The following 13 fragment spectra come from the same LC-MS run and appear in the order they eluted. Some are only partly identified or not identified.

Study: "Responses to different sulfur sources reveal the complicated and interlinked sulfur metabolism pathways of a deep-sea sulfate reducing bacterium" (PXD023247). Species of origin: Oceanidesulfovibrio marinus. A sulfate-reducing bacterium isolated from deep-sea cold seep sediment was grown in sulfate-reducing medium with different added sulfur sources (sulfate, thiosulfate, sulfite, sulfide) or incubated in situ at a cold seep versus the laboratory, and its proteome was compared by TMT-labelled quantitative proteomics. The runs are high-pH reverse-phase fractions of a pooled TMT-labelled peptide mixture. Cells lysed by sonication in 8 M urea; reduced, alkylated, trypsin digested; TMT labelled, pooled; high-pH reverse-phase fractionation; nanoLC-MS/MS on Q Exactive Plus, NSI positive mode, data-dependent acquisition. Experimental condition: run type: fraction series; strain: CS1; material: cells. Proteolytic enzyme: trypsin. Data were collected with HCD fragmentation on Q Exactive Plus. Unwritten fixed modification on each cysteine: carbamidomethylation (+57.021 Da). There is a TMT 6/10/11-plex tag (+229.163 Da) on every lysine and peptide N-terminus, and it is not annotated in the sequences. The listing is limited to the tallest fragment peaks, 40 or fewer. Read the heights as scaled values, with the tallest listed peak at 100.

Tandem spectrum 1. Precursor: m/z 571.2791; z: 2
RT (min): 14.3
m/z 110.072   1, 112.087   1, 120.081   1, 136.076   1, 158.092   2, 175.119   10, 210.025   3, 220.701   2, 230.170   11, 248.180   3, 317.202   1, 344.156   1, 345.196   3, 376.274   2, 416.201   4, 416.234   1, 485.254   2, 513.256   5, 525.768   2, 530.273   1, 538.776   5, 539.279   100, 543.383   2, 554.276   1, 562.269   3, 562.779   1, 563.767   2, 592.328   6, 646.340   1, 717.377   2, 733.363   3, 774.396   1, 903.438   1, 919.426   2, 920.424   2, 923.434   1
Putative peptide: DAM[+15.9949]FAGER 0.90
Protein match: Glucose-6-phosphate isomerase (pgi, A0ABX6NKC6)
Fragment annotation:
175.119  y1+
345.196  b1+
416.234  b2+
158.092  y1-NH3+
344.156  y3-NH3+
733.363  y7-CH4SO+
646.340  b4-CH4SO+
717.377  b5-CH4SO+
774.396  b6-CH4SO+
903.438  b7-CH4SO+
317.202  a1+
539.279  precursor-CH4SO++
562.269  precursor-H2O++
112.087  imm R-NH3
120.081  imm F
230.170  whole tag

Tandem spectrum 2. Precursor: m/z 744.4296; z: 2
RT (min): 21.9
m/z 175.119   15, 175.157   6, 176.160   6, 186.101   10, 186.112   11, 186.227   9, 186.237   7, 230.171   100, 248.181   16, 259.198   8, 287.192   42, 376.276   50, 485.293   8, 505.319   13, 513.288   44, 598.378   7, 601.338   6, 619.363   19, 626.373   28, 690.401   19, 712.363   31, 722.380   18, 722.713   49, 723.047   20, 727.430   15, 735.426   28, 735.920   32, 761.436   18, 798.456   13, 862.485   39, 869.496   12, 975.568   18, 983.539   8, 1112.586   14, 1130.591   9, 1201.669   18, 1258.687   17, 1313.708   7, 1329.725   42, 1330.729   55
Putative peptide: GPEITAANEK 0.99
Protein match: Gamma-glutamyl phosphate reductase (proA, A0ABX6NCR7)
Fragment annotation:
376.276  y1+
505.319  y2+
619.363  y3+
690.401  y4+
761.436  y5+
862.485  y6+
975.568  y7+
1201.669  y9+
601.338  y9++
287.192  b1+
513.288  b3+
626.373  b4+
798.456  b6+
869.496  b7+
983.539  b8+
1112.586  b9+
259.198  a1+
485.293  a3+
598.378  a4+
735.426  precursor-H2O++
735.920  precursor-NH3++
230.171  whole tag

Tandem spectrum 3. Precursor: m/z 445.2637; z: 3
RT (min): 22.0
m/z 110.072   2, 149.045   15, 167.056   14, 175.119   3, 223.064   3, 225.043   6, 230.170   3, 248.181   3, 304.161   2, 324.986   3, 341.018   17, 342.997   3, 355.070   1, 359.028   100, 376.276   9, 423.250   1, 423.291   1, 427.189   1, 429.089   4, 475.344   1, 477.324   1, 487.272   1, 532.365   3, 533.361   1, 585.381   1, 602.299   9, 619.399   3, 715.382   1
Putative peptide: EQDLSGVK 0.90
Fragment annotation:
376.276  y1+
475.344  y2+
532.365  y3+
619.399  y4+
487.272  b2+
602.299  b3+
715.382  b4+
230.170  whole tag

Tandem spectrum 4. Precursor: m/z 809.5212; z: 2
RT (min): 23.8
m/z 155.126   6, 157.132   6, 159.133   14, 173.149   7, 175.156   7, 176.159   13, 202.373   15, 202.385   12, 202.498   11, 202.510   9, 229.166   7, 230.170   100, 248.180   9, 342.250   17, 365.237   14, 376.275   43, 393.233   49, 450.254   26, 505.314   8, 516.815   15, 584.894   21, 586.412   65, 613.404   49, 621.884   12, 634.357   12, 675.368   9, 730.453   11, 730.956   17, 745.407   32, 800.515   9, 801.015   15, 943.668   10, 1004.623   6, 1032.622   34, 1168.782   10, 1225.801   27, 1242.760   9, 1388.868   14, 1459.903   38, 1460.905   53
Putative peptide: YGPQKPLK 0.98
Protein match: Adenosylhomocysteinase (ahcY, A0A6P1ZNC1)
Fragment annotation:
376.275  y1+
586.412  y3+
943.668  y4+
1168.782  y6+
584.894  y6++
1225.801  y7+
613.404  y7++
393.233  b1+
450.254  b2+
675.368  b4+
1032.622  b5+
516.815  b5++
1242.760  b7+
621.884  b7++
365.237  a1+
1004.623  a5+
800.515  precursor-H2O++
230.170  whole tag
801.015  precursor-H2O++ 13C

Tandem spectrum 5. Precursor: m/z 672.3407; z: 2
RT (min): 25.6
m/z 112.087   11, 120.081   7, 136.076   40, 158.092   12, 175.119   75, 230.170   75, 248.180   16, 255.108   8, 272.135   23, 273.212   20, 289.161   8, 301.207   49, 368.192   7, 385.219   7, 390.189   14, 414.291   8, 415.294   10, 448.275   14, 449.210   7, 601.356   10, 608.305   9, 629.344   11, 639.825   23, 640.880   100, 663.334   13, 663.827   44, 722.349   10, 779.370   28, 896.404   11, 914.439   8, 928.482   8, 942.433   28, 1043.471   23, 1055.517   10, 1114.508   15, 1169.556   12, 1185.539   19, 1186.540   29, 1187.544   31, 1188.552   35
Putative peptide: AFCNGYLNR 0.99
Protein match: Methionyl-tRNA formyltransferase (fmt, A0A6P1ZLD5)
Fragment annotation:
175.119  y1+
289.161  y2+
896.404  y7+
1043.471  y8+
301.207  b1+
448.275  b2+
608.305  b3+
722.349  b4+
779.370  b5+
942.433  b6+
1055.517  b7+
1169.556  b8+
158.092  y1-NH3+
272.135  y2-NH3+
385.219  y3-NH3+
273.212  a1+
914.439  a6+
663.334  precursor-H2O++
663.827  precursor-NH3++
112.087  imm R-NH3
120.081  imm F
136.076  imm Y
230.170  whole tag

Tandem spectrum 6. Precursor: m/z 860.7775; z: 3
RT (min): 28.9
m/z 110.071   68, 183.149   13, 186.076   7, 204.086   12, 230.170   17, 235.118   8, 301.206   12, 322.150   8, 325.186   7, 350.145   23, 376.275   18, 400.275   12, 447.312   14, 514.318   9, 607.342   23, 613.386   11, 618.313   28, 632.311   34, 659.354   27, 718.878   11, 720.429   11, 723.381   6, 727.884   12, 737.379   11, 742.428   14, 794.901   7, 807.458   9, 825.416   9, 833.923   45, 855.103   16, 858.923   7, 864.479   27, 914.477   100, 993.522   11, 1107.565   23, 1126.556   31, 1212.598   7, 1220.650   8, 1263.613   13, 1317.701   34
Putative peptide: AVNVEGDPDHPINEGSLCAK 0.99
Protein match: Formate dehydrogenase-N subunit alpha (fdnG, A0A6P1ZH23)
Fragment annotation:
376.275  y1+
447.312  y2+
607.342  y3+
720.429  y4+
807.458  y5+
864.479  y6+
993.522  y7+
1107.565  y8+
1220.650  y9+
1317.701  y10+
659.354  y10++
727.884  y11++
833.923  y13++
301.206  b1+
400.275  b2+
514.318  b3+
613.386  b4+
742.428  b5+
914.477  b7+
1126.556  b9+
1263.613  b10+
632.311  b10++
737.379  b12++
858.923  b14++
718.878  y11-H2O++
825.416  y13-NH3++
855.103  precursor-NH3+++
235.118  int(HP)
325.186  int(PIN)
350.145  int(PDH)
110.071  imm H
230.170  whole tag

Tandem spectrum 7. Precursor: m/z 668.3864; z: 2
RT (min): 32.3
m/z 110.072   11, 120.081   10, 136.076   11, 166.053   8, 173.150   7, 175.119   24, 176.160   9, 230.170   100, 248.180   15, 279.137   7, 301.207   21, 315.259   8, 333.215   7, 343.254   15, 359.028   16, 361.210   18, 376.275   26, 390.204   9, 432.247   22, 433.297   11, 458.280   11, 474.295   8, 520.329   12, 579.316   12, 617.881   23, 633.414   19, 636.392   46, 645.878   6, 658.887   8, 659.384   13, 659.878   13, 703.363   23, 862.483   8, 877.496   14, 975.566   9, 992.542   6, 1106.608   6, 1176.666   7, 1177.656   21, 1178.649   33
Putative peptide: MLNDISGK 0.90
Fragment annotation:
376.275  y1+
433.297  y2+
520.329  y3+
633.414  y4+
862.483  y6+
975.566  y7+
361.210  b1+
474.295  b2+
703.363  b4+
333.215  a1+
659.384  precursor-H2O++
659.878  precursor-NH3++
230.170  whole tag

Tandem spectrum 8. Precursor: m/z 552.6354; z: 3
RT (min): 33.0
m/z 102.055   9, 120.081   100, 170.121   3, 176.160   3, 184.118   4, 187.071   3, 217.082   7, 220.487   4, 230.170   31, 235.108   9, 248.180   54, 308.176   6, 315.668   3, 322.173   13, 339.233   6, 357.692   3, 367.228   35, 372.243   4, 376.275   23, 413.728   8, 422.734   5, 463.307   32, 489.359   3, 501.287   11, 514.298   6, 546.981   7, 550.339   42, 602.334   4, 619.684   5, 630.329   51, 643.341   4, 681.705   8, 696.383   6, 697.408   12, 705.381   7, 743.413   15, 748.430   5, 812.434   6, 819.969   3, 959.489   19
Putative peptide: AAEEITDFSSK 0.99
Fragment annotation:
376.275  y1+
463.307  y2+
550.339  y3+
697.408  y4+
812.434  y5+
372.243  b2+
501.287  b3+
630.329  b4+
743.413  b5+
959.489  b7+
602.334  a4+
217.082  int(TD)
235.108  int(FS)
102.055  imm E
120.081  imm F
230.170  whole tag

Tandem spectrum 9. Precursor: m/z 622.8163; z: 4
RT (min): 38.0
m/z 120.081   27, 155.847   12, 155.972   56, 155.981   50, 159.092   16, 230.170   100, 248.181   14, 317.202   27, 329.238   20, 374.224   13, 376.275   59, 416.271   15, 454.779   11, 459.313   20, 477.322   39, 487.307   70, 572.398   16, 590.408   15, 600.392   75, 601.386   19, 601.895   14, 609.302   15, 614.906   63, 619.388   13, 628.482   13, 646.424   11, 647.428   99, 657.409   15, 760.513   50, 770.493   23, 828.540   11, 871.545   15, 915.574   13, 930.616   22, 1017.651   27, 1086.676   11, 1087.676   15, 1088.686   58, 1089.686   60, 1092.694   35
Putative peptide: TLGPGEEVHVDTGCVVAFESR 0.60
Fragment annotation:
609.302  y5+
120.081  imm F
230.170  whole tag

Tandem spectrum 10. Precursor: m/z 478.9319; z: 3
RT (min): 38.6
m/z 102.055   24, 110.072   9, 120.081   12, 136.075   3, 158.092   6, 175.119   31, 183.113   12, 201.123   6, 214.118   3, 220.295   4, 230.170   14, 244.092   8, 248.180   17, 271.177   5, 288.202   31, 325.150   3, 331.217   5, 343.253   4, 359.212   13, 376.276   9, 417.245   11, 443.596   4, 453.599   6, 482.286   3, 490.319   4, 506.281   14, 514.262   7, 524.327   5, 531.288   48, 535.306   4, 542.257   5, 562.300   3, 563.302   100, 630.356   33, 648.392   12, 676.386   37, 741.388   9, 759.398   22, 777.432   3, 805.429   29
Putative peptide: EFGIEVNEIR 0.99
Protein match: Small ribosomal subunit protein uS3 (rpsC, A0A6P1ZF95)
Fragment annotation:
175.119  y1+
288.202  y2+
417.245  y3+
531.288  y4+
630.356  y5+
759.398  y6+
359.212  b1+
506.281  b2+
563.302  b3+
676.386  b4+
805.429  b5+
158.092  y1-NH3+
271.177  y2-NH3+
514.262  y4-NH3+
741.388  y6-H2O+
331.217  a1+
535.306  a3+
648.392  a4+
777.432  a5+
214.118  int(VN)
244.092  int(NE)
102.055  imm E
120.081  imm F
230.170  whole tag

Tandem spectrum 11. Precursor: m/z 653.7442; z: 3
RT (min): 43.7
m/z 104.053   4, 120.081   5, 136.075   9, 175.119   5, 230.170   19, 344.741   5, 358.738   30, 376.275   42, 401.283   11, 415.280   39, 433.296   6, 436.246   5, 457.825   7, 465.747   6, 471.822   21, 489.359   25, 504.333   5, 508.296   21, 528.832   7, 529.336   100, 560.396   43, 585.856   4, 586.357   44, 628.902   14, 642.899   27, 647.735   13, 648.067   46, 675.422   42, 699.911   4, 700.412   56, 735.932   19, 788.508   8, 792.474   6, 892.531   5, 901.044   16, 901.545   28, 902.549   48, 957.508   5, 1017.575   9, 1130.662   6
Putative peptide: KEIIDNLDALK 0.99
Protein match: Ribose 5-phosphate isomerase B (rpiB, A0A6P1ZMN2)
Fragment annotation:
376.275  y1+
489.359  y2+
560.396  y3+
675.422  y4+
788.508  y5+
902.549  y6+
1017.575  y7+
1130.662  y8+
358.738  b2++
415.280  b3++
471.822  b4++
529.336  b5++
586.357  b6++
642.899  b7++
700.412  b8++
735.932  b9++
792.474  b10++
647.735  precursor-H2O+++
648.067  precursor-NH3+++
230.170  whole tag

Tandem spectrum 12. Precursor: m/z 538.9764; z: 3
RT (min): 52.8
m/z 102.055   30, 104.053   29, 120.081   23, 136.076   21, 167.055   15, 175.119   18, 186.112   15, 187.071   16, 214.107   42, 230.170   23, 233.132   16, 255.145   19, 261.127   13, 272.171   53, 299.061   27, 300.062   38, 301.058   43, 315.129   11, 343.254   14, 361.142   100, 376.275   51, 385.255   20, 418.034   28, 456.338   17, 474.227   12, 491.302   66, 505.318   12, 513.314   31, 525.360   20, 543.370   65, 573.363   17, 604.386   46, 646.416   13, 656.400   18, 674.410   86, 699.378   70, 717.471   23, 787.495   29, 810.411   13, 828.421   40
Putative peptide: LLSMLEGEQLPR 0.99
Protein match: Hydrogenase expression/formation protein HypE (hypE, A0ABX6NI24)
Fragment annotation:
175.119  y1+
272.171  y2+
385.255  y3+
513.314  y4+
699.378  y6+
828.421  y7+
343.254  b1+
456.338  b2+
543.370  b3+
674.410  b4+
787.495  b5+
255.145  y2-NH3+
810.411  y7-H2O+
525.360  b3-H2O+
656.400  b4-H2O+
646.416  a4+
187.071  int(EG)
315.129  int(GEQ)
102.055  imm E
104.053  imm M
230.170  whole tag

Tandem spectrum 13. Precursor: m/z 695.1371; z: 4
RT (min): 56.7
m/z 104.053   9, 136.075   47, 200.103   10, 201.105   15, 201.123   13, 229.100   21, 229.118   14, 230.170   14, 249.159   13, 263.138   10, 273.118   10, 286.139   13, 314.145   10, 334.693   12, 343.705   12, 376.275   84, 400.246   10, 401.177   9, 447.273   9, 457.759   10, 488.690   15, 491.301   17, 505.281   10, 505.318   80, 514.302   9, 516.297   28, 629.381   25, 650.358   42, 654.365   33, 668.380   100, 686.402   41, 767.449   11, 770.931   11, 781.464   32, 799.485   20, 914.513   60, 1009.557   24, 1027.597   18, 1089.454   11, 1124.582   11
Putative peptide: ASQLGLDISNAQIIDPMLYEK 0.99
Fragment annotation:
376.275  y1+
505.318  y2+
668.380  y3+
334.693  y3++
781.464  y4+
1009.557  y6+
505.281  y6++
1124.582  y7+
516.297  b3+
629.381  b4+
686.402  b5+
799.485  b6+
914.513  b7+
1027.597  b8+
200.103  int(AQ)
201.105  int(PM-CO)
201.123  int(IS)
229.100  int(PM)
229.118  int(LD)
273.118  int(SNA)
286.139  int(GLD)
314.145  int(NAQ)
401.177  int(SNAQ)
104.053  imm M
136.075  imm Y
230.170  whole tag